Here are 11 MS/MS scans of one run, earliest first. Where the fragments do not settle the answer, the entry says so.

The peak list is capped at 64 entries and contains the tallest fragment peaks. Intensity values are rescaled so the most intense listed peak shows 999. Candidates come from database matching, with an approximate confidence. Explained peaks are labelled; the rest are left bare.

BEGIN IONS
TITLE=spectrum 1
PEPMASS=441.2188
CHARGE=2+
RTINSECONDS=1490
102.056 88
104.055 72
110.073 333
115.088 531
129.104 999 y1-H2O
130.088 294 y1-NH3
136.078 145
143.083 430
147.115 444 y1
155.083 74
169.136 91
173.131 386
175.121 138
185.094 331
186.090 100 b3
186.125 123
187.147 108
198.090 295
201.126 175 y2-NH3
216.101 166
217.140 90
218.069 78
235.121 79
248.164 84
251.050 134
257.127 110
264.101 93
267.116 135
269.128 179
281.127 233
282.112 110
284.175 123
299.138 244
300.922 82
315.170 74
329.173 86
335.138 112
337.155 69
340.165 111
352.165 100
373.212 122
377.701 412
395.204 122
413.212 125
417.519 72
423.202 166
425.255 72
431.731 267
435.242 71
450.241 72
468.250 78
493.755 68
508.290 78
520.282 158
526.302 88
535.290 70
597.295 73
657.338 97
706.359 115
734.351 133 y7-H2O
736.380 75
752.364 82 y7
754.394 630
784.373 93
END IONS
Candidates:
1. GAGFDNTAK picked at isotope +1 (outside chance, 35%)
Observed mass: 880.423 Da (M+1 peak)

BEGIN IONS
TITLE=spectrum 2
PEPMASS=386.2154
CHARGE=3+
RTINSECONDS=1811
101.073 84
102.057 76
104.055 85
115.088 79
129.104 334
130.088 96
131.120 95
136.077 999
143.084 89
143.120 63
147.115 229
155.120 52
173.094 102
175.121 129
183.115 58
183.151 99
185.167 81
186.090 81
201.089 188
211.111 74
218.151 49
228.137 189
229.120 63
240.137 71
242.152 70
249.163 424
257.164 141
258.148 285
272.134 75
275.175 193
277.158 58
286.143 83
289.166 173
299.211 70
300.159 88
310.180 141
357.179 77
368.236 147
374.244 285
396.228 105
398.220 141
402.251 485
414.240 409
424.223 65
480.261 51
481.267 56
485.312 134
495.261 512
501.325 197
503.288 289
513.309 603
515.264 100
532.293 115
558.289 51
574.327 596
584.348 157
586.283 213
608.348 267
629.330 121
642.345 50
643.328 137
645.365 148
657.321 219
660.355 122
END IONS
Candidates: not identified
Observed mass: 1155.624 Da

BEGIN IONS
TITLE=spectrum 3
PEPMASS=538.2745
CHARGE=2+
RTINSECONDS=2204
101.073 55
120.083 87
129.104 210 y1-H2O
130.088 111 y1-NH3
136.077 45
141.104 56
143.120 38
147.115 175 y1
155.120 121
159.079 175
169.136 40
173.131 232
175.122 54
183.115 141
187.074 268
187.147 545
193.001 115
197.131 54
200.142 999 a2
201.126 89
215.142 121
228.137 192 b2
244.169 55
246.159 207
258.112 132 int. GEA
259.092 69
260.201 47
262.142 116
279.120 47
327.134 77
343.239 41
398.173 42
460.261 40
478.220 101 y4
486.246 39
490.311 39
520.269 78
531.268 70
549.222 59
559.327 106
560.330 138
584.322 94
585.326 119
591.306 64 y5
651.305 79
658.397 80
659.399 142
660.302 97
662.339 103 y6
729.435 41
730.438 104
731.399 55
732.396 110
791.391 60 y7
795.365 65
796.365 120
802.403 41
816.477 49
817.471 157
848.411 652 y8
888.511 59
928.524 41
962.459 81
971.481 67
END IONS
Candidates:
1. NIGEALSS[+27.9949]EK (uncertain, 45%)
2. NIGEALS[+27.9949]SEK (uncertain, 45%)
Observed mass: 1074.534 Da

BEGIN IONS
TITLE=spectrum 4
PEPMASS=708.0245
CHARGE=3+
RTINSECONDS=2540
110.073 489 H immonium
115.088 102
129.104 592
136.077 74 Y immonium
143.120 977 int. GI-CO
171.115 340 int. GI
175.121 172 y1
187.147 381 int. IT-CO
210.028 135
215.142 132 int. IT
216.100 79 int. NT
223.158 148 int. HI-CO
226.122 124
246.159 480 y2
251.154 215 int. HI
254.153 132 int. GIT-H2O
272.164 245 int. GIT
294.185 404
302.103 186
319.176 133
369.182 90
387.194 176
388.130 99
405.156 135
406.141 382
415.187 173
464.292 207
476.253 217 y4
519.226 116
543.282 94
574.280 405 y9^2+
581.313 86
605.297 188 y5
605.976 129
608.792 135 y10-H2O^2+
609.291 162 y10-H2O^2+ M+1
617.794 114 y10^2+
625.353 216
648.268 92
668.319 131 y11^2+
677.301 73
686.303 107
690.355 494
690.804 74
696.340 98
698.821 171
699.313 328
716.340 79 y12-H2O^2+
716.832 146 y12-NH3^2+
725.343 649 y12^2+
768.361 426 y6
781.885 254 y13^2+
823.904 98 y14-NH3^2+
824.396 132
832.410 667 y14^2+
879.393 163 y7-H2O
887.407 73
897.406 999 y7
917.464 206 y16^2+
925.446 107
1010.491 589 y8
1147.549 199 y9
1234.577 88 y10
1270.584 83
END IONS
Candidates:
1. ERGITINTSHIEYETEAR picked at isotope +3 (probable, 90%)
Calculated mass: 2118.0342 Da; Matched intensity: 64%; Backbone bonds with an ion: 14 of 17; Observed mass: 2121.052 Da (M+3 peak)

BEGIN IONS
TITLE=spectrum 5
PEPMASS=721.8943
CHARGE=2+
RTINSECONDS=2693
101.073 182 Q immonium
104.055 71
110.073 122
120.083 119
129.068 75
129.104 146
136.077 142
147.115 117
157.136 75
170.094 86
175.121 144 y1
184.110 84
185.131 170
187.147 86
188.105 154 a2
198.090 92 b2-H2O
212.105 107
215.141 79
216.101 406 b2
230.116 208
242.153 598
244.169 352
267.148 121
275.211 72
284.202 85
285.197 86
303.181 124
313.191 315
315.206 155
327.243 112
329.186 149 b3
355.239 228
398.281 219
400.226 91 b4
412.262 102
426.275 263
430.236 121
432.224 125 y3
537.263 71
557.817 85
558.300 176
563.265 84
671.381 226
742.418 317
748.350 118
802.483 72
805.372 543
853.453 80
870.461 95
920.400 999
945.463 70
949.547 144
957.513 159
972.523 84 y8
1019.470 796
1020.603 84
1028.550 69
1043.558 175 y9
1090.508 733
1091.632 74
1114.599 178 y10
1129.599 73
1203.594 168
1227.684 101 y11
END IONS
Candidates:
1. [+57.0215]-SALAADNVLVQER (outside chance, 35%)
Observed mass: 1441.774 Da

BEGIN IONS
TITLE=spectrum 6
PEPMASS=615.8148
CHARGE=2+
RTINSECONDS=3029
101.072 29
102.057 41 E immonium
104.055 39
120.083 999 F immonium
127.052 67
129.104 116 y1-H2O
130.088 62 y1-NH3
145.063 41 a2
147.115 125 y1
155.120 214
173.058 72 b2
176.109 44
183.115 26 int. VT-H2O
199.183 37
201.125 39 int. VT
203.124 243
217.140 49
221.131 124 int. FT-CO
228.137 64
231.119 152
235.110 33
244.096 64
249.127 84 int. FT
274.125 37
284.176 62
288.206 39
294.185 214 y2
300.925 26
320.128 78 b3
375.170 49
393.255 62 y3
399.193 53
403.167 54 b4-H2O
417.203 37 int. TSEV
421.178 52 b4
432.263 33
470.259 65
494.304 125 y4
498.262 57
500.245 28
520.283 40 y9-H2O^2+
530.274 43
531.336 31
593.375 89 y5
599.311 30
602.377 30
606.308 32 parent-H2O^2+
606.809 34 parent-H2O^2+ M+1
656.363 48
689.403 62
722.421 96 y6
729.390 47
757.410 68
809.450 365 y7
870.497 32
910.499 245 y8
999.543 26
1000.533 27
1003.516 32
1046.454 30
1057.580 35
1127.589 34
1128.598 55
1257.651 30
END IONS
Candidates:
1. GDFTSEVTVFK picked at isotope +1 (secure, 99%)
Calculated mass: 1228.5976 Da; Matched intensity: 60%; Backbone bonds with an ion: 9 of 10; Observed mass: 1229.615 Da (M+1 peak)

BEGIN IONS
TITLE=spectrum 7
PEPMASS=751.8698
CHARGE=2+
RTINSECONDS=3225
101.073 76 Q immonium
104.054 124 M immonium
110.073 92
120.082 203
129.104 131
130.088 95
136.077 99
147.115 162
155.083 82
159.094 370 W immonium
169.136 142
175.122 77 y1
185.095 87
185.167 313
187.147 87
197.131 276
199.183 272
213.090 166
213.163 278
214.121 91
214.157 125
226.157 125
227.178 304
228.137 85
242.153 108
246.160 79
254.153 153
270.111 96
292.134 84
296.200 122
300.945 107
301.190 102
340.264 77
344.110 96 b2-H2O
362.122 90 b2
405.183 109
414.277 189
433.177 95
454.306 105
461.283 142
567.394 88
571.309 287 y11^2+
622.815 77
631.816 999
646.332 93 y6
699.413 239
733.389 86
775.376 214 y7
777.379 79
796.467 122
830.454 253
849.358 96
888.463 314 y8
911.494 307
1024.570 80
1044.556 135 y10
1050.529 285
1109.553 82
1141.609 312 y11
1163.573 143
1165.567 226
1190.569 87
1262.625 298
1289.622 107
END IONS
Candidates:
1. [+27.9949]-M[+15.9949]WPGVIEQTANGR (uncertain, 60%)
2. [+27.9949]-MW[+15.9949]PGVIEQTANGR (outside chance, 25%)
Observed mass: 1501.725 Da

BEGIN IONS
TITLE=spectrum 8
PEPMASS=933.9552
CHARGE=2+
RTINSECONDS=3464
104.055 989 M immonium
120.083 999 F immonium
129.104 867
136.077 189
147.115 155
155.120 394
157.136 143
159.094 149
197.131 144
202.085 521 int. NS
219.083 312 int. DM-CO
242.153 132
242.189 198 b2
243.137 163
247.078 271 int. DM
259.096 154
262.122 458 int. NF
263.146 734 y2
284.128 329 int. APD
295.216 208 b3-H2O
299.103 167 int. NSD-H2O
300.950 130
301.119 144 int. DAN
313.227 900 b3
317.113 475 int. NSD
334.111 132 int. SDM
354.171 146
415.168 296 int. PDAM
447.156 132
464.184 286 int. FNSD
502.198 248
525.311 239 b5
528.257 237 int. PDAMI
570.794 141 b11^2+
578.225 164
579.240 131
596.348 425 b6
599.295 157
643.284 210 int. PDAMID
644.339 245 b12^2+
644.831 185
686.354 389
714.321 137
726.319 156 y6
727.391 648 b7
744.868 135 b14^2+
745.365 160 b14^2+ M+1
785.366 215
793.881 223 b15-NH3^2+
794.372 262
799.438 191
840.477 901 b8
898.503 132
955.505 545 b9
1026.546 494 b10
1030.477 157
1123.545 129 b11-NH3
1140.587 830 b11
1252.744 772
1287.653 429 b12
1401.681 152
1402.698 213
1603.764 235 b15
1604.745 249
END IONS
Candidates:
1. KLAPDAMIDANFNSDML picked at isotope +1 (secure, 99%)
Calculated mass: 1864.8699 Da; Matched intensity: 67%; Backbone bonds with an ion: 12 of 16; Observed mass: 1865.896 Da (M+1 peak)

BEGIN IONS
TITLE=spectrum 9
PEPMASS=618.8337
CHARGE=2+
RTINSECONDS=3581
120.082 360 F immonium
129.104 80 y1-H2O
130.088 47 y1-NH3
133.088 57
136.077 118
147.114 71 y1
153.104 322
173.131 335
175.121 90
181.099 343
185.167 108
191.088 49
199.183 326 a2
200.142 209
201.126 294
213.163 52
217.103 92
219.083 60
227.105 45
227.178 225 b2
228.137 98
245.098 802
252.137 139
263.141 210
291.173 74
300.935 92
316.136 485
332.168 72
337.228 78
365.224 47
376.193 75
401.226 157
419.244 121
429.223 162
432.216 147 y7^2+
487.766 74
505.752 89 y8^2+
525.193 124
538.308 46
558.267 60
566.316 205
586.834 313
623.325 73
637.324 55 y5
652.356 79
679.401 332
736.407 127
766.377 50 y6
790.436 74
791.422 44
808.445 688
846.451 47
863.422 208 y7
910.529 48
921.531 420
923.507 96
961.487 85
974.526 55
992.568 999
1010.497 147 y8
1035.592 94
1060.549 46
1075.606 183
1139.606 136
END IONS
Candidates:
1. LIFPEIDFDK (favoured, 80%)
Observed mass: 1235.653 Da

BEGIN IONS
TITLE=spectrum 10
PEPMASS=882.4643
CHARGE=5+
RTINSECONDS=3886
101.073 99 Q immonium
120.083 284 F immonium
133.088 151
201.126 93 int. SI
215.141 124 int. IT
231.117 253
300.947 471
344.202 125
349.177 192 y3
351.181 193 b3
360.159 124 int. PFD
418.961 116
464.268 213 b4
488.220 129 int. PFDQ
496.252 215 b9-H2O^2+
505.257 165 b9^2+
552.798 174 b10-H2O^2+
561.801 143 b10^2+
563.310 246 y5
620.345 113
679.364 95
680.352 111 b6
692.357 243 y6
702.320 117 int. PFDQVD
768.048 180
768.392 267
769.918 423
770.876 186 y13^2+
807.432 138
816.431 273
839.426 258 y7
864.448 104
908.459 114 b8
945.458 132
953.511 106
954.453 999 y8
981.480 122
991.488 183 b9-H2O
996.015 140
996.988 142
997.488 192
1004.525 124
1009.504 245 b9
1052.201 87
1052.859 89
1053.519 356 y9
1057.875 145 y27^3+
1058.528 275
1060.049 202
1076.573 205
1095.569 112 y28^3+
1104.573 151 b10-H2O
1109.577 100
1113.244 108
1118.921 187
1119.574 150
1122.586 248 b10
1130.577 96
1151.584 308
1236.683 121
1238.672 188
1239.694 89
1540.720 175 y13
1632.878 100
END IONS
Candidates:
1. VNHITDLDTLLPFASIHFYKPTQTLPFDQVDFETLSDK picked at isotope +2 (probable, 90%)
Calculated mass: 4405.2158 Da; Matched intensity: 50%; Backbone bonds with an ion: 14 of 37; Observed mass: 4407.285 Da (M+2 peak)

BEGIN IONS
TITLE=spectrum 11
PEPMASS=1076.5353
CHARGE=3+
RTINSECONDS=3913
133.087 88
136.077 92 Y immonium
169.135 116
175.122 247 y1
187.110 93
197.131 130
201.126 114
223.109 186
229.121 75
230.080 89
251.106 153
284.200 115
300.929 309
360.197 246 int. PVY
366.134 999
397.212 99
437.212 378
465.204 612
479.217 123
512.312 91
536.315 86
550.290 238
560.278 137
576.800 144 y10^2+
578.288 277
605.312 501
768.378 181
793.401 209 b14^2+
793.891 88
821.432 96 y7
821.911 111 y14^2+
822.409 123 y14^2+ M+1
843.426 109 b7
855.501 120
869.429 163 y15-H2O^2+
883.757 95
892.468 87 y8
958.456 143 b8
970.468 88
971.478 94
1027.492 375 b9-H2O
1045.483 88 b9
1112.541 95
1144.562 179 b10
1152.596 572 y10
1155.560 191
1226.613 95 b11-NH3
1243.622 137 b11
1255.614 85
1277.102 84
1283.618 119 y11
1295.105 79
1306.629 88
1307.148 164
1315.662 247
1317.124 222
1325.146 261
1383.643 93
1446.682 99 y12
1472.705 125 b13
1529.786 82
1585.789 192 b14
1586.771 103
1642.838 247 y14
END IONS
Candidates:
1. DRESEILDSVVNN[+0.9840]IPVYMPYASALFNNR (uncertain, 45%)
2. DRESEILDSVVN[+0.9840]NIPVYMPYASALFNNR (uncertain, 45%)
Observed mass: 3226.584 Da

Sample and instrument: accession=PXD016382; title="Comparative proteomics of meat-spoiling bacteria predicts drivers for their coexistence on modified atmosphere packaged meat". Enzyme used for proteolysis: trypsin. MS/MS on Q Exactive HF-X, fragmentation by HCD.